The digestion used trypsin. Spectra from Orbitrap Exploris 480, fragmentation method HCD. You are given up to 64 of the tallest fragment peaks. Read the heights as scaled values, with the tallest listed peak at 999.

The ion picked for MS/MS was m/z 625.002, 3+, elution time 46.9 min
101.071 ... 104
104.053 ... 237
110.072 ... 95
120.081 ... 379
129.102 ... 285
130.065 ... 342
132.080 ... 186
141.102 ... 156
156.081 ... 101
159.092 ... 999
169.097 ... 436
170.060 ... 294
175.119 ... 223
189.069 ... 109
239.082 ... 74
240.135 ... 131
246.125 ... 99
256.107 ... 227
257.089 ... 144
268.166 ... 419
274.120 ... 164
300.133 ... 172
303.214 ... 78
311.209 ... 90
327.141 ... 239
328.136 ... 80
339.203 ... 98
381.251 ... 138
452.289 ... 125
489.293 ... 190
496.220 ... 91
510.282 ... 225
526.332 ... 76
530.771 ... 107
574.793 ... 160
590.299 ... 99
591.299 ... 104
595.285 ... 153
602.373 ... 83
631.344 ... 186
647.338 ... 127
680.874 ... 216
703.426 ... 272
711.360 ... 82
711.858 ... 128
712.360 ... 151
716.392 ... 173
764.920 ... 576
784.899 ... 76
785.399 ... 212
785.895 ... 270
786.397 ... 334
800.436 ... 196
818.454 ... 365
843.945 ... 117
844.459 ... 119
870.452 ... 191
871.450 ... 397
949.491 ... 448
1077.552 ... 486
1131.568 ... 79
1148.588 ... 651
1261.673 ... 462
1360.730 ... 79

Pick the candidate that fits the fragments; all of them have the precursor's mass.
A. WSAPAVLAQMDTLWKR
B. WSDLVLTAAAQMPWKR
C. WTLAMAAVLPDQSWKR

A: WSAPAVLAQMDTLWKR.

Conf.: firm
Fragment ions: imm. Q (101.071) | imm. M (104.053) | AP-CO internal (141.102) | imm. W (159.092) | AP internal (169.097) | y1 (175.119) | APA internal (240.135) | a2 (246.125) | b2-H2O (256.107) | PAV internal (268.166) | b2 (274.120) | y2 (303.214) | b3-H2O (327.141) | APAV internal (339.203) | PAVL internal (381.251) | PAVLA internal (452.289) | y3 (489.293) | y13+++ (510.282) | y8-NH3++ (530.771) | y9++ (574.793) | y4 (602.373) | y10++ (631.344) | y11++ (680.874) | y5 (703.426) | y12++ (716.392) | y13++ (764.920) | y14++ (800.436) | y6 (818.454) | y15++ (843.945) | y7 (949.491) | y8 (1077.552) | y9-NH3 (1131.568) | y9 (1148.588) | y10 (1261.673) | y11 (1360.730)